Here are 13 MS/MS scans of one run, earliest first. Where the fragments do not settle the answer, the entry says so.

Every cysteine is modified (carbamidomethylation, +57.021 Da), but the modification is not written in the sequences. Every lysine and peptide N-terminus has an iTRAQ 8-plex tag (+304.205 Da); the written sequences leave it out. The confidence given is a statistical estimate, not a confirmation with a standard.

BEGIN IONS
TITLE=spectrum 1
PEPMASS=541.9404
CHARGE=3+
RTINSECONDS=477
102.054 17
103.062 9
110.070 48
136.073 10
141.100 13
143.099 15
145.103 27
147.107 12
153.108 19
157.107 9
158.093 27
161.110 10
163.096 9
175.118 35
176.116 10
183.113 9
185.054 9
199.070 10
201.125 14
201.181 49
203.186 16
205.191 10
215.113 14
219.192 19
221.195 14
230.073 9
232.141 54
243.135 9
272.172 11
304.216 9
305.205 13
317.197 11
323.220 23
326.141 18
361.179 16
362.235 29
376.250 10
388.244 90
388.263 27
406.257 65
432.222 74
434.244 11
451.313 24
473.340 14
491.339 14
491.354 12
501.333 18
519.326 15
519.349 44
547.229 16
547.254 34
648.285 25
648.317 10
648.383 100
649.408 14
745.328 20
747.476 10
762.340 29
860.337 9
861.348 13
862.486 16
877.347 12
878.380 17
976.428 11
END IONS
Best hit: TIEVN(+0.98)NTDAEGR
Confidence in the match: almost certain, 98%
Chemical formula: C59[13C]7H110N19[15N]O27
Error: -3.7 ppm
Annotation:
mz,ion
648.383,b3
432.222,y4
406.257,b1
232.141,y2
519.349,b2
175.118,y1
547.254,y5
762.340,y7
158.093,y1-NH3
648.285,y6
501.333,b2-H2O
102.054,imm E
361.179,y3
862.486,b5
215.113,y2-NH3
491.354,a2
976.428,y9
157.107,y1-H2O
860.337,y8-NH3
243.135,internal IE

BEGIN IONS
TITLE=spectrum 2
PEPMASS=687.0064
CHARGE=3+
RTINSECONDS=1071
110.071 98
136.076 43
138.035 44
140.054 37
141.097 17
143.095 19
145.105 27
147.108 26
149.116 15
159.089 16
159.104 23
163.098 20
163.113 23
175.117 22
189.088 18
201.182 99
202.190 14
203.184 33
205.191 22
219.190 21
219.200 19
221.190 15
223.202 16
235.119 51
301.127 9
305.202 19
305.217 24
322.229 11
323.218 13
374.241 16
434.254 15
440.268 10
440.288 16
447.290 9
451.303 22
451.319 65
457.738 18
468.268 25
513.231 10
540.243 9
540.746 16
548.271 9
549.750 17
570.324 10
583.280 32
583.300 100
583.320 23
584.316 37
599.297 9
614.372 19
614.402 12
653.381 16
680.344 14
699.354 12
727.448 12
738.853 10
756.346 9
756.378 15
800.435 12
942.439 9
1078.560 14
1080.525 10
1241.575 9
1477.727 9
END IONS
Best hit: YDPHYDYFSDK as its M+1 isotope
Confidence in the match: almost certain, 99%
Chemical formula: C82[13C]14H132N20[15N]2O28
Annotation:
mz,ion
583.300,b2
110.071,imm H
451.319,y1
136.076,imm Y
468.268,b1
653.381,y3
440.288,a1
680.344,b3
800.435,y4
1241.575,y7

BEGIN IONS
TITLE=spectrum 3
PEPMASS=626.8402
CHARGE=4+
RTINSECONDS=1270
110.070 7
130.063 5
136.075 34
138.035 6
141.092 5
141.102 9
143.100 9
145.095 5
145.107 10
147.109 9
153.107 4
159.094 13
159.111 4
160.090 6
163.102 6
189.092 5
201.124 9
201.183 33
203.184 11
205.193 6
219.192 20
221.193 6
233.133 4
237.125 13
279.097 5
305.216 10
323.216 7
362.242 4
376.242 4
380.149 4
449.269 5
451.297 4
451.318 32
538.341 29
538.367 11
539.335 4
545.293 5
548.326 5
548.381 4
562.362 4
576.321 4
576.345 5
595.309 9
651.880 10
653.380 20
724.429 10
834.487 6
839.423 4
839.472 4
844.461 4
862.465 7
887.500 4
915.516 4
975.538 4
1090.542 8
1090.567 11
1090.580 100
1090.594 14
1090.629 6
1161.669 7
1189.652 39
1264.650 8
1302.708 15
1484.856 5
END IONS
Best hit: RDGQTLN(+0.98)VLVTYDAN(+0.98)SK
Confidence in the match: highly likely, 95%
Chemical formula: C94[13C]14H178N28[15N]2O37
Error: -2.5 ppm
Annotation:
mz,ion
1090.580,b7
1189.652,b8
136.075,imm Y
451.318,y1
538.341,y2
653.380,y3
1302.708,b9
651.880,b9(2+)
201.124,internal VT
862.465,b5
1484.856,b11-H2O
279.097,internal YD
576.345,b2
975.538,b6
844.461,b5-H2O

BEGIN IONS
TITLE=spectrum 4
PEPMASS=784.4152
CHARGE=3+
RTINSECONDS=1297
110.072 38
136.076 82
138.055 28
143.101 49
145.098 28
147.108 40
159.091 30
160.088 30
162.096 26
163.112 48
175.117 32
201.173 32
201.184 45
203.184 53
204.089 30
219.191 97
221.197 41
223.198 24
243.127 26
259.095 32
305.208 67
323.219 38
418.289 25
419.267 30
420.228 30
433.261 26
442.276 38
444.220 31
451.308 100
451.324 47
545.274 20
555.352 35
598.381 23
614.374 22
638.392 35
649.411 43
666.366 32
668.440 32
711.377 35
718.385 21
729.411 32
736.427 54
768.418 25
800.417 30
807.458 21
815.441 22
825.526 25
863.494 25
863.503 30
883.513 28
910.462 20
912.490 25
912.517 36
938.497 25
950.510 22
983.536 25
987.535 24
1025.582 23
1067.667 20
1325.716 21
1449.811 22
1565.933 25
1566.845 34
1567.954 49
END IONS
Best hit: HILDEIENGGPAAM(+15.99)MK as its M+1 isotope
Confidence in the match: less likely, 30%
Competing matches: HILDEIENGGPAAMM(+15.99)K as its M+1 isotope [less likely, 20%]; HILDEIEN(+0.98)GGPAAM(+15.99)MK [less likely, 15%]
Annotation (top candidate):
mz,ion
451.324,y1
110.072,imm H
442.276,b1
912.517,b5
555.352,b2
668.440,b3
800.417,y4
1025.582,b6
1325.716,b9

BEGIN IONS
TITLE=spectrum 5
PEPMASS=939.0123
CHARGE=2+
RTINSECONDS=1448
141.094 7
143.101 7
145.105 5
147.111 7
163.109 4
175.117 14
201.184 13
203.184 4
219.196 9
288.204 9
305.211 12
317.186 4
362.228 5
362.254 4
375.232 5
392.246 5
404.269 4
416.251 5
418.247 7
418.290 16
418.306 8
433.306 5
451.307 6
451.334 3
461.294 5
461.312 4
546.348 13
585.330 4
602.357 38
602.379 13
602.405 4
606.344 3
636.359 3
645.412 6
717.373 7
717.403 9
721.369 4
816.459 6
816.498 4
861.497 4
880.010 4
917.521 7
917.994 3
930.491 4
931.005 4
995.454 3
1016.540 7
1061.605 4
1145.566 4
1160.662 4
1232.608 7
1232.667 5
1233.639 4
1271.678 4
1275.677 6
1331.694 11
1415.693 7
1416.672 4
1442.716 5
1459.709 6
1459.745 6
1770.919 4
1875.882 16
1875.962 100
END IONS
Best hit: LQVSEAEVN(+0.98)NISIR
Confidence in the match: almost certain, 99%
Chemical formula: C73[13C]7H137N22[15N]O28
Error: -5.8 ppm
Annotation:
mz,ion
602.357,y5
418.290,b1
175.117,y1
546.348,b2
305.211,whole tag
1331.694,y12
717.403,y6
288.204,y2
1232.608,y11
1016.540,y9
645.412,b3
1275.677,b9
816.459,y7
1459.745,y13
1442.716,y13-NH3
375.232,y3
861.497,b5
930.491,parent-NH3(2+)
721.369,y13-H2O(2+)
1145.566,y10
585.330,y5-NH3
1160.662,b8

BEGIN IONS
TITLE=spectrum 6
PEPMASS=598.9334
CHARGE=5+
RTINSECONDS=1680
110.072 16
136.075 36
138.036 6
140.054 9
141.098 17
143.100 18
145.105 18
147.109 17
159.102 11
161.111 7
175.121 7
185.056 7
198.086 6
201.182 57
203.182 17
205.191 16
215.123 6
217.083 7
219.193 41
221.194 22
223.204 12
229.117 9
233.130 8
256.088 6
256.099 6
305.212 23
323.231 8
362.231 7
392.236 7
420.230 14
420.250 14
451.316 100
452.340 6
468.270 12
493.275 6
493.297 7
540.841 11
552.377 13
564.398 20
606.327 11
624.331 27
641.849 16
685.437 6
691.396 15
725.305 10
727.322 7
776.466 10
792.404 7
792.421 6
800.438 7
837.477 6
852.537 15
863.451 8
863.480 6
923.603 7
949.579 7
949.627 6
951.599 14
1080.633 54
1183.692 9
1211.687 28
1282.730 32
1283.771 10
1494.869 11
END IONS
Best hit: DKVEMAVLN(+0.98)SAGSELDSAIK
Confidence in the match: more likely than not, 65%
Competing matches: DKVEMAVLNSAGSELDSAIK as its M+1 isotope [less likely, 25%]
Annotation (top candidate):
mz,ion
451.316,y1
1080.633,b4
1282.730,b6
1211.687,b5
305.212,whole tag
564.398,y2
852.537,b2
691.396,b7(2+)
951.599,b3
420.230,b1
1494.869,b8
1183.692,a5
392.236,a1
923.603,a3
837.477,y5

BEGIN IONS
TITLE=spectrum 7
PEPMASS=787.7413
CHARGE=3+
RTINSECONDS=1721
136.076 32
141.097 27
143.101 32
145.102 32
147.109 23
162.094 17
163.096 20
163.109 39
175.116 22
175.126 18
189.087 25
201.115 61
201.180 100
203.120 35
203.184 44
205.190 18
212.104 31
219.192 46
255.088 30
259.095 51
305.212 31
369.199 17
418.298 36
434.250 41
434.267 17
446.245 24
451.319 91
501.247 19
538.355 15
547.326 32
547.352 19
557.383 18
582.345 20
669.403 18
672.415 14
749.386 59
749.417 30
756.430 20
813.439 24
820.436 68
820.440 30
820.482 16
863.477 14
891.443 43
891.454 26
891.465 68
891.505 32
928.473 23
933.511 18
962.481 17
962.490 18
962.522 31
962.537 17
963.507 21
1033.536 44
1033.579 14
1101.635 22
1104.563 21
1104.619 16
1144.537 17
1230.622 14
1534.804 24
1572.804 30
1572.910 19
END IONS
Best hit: ELSDAAAAALSEN(+0.98)GSSMK
Confidence in the match: almost certain, 98%
Chemical formula: C84[13C]14H165N25[15N]2O37S
Error: +1.3 ppm
Protein: Glycosyltransferase (Ahy_A02g009525, A0A445EHA2)
Species: Arachis hypogaea
Annotation:
mz,ion
451.319,y1
820.436,b5
891.465,b6
749.386,b4
1033.536,b8
434.250,b1
547.326,b2
305.212,whole tag
962.522,b7
813.439,y5
928.473,y6
1104.563,b9
582.345,y2
756.430,y4
669.403,y3
1144.537,y8
863.477,a6

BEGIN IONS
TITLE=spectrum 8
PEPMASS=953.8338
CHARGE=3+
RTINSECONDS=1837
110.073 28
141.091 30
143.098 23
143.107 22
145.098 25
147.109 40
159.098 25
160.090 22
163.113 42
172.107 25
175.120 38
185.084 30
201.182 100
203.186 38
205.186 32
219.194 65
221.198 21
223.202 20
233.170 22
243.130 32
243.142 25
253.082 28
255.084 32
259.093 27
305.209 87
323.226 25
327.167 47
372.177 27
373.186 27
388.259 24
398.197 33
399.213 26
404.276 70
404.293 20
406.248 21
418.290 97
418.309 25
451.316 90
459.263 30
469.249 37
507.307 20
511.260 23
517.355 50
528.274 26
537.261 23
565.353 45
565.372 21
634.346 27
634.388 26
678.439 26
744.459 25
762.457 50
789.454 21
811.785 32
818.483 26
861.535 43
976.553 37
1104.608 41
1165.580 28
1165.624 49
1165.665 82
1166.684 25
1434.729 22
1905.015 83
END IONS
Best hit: IVSGTVDQSDGAFLDEN(+0.98)QLNK
Confidence in the match: more likely than not, 75%
Competing matches: IVSGTVDQSDGAFLDENQ(+0.98)LNK [less likely, 10%]; IVSGTVDQSDGAFLDENQLNK as its M+1 isotope [less likely, 5%]
Annotation (top candidate):
mz,ion
418.290,b1
451.316,y1
305.209,whole tag
762.457,b5
517.355,b2
565.353,y2
861.535,b6
1104.608,b8
976.553,b7
1165.580,y7
678.439,y3
744.459,b5-H2O
1434.729,b12
789.454,y4-NH3

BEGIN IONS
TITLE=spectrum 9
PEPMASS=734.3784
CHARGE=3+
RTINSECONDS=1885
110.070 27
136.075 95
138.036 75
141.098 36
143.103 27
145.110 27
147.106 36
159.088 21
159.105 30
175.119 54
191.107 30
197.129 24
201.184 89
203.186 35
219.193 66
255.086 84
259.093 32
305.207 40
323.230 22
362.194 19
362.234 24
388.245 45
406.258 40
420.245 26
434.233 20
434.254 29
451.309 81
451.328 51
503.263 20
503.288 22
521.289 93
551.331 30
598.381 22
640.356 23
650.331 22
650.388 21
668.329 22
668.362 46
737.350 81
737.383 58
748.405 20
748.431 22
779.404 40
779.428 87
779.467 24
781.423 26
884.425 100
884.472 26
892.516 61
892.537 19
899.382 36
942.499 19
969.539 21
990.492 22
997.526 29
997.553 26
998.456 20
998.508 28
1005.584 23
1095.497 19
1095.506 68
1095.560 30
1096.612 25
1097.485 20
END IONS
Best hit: TN(+0.98)TDFLVYN(+0.98)GDGFK
Confidence in the match: highly likely, 90%
Competing matches: TN(+0.98)TDFLVYNGDGFK as its M+1 isotope [less likely, 5%]
Chemical formula: C86[13C]14H149N21[15N]2O32
Error: -0.7 ppm
Annotation (top candidate):
mz,ion
884.425,b5
136.075,imm Y
521.289,b2
737.350,b4
406.258,b1
997.526,b6
598.381,y2
942.499,y6

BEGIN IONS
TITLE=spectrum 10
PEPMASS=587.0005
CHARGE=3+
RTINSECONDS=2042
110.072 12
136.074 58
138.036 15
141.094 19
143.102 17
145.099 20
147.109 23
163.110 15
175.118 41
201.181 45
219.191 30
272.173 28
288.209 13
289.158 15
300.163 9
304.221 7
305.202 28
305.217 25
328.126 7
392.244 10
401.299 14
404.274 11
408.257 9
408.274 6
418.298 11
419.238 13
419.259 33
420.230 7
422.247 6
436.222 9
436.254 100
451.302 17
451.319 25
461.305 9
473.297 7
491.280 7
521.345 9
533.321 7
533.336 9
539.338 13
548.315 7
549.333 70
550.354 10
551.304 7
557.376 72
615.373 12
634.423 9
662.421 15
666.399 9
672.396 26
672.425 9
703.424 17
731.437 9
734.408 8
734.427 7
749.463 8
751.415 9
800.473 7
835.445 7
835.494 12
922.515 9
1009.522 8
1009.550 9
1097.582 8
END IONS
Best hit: MLLSSSYDGVIIR as its M+1 isotope
Confidence in the match: almost certain, 99%
Chemical formula: C71[13C]7H132N19[15N]O23S
Annotation:
mz,ion
436.254,b1
557.376,y5
549.333,b2
136.074,imm Y
175.118,y1
672.396,y6
662.421,b3
288.209,y2
408.257,a1
731.437,b4-H2O
634.423,a3
521.345,a2
922.515,y8
1009.522,y9
749.463,b4

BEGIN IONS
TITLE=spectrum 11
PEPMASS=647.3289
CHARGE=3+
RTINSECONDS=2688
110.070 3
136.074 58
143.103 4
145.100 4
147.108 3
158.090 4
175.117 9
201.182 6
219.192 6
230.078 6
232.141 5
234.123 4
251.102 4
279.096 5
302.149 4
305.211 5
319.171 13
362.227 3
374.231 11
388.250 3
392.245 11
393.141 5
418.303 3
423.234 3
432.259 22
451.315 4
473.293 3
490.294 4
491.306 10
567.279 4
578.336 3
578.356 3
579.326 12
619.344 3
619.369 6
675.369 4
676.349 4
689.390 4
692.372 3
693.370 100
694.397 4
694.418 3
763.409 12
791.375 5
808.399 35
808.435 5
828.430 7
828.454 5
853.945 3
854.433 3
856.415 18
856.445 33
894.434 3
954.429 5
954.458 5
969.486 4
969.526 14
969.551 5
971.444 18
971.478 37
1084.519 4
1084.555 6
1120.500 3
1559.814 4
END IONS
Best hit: SVSDYLYNN(+0.98)FLSGR
Confidence in the match: highly likely, 90%
Competing matches: SVSDYLYN(+0.98)NFLSGR [less likely, 5%]
Chemical formula: C80[13C]7H130N21[15N]O28
Error: +1.0 ppm
Protein: chitinase (Ahy_A09g041694, A0A445BDJ4)
Species: Arachis hypogaea
Annotation (top candidate):
mz,ion
693.370,b4
136.074,imm Y
808.399,y7
856.445,b5
432.259,y4
971.444,y8
969.526,b6
319.171,y3
579.326,y5
392.245,b1
491.306,b2
175.117,y1
230.078,internal NN(+0.98)
1084.555,y9
393.141,internal YNN(+0.98)
791.375,y7-NH3
954.429,y8-NH3
279.096,internal DY
232.141,y2
305.211,whole tag
675.369,b4-H2O
676.349,y6-H2O
158.090,y1-NH3
302.149,y3-NH3
251.102,internal DY-CO
473.293,b2-H2O
578.336,b3

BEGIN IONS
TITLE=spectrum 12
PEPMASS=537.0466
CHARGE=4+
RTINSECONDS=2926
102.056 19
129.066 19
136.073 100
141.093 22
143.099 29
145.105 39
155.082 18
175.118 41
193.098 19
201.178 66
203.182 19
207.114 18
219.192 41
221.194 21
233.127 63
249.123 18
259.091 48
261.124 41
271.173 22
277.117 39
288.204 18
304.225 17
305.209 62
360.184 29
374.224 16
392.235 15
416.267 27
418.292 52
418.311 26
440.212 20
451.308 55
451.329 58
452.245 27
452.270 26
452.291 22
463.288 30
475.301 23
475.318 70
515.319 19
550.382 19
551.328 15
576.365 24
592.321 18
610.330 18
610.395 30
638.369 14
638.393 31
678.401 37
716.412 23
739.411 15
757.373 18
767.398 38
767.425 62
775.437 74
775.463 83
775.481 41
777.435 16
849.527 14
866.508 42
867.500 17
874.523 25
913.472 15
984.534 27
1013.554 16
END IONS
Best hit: LGYEVFEQVPYVQLR as its M+1 isotope
Confidence in the match: highly likely, 95%
Chemical formula: C94[13C]7H154N23[15N]O27
Annotation:
mz,ion
136.073,imm Y
775.437,y6
475.318,b2
767.425,b4
418.292,b1
866.508,b5
175.118,y1
678.401,y5
638.393,b3
610.395,a3
416.267,y3
874.523,y7
271.173,y2-NH3
102.056,imm E
288.204,y2
1013.554,b6

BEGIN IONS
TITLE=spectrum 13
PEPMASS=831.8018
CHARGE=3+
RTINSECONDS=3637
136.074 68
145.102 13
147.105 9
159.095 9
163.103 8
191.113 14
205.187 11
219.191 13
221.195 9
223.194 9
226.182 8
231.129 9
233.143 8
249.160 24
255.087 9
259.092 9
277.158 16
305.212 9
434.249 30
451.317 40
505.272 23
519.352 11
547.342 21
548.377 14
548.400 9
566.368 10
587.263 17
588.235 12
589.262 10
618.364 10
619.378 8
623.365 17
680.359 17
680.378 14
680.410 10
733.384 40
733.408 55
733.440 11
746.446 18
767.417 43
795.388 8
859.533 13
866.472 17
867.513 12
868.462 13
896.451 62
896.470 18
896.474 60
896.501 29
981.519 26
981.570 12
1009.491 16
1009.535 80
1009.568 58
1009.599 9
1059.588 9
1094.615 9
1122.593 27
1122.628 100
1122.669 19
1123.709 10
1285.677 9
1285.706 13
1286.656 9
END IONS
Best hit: ELADYIIYIIDVSGGDK as its M+1 isotope
Confidence in the match: almost certain, 99%
Chemical formula: C100[13C]14H182N24[15N]2O35
Annotation:
mz,ion
1122.628,b7
1009.535,b6
136.074,imm Y
733.408,b4
767.417,y5
451.317,y1
434.249,b1
981.519,y7
547.342,b2
896.470,b5
623.365,y3
866.472,y6
680.378,y4
1285.706,b8
519.352,a2
618.364,b3
1094.615,y8
305.212,whole tag

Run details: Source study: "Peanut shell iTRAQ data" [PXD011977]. The biological source of the sample is Arachis hypogaea. Sample conditions: run type: fraction series; material: shell; extract: high-pH reversed-phase peptide fraction; itraq channels: mixed treatment conditions. Peptides were produced with trypsin as the protease. Recorded on TripleTOF 5600.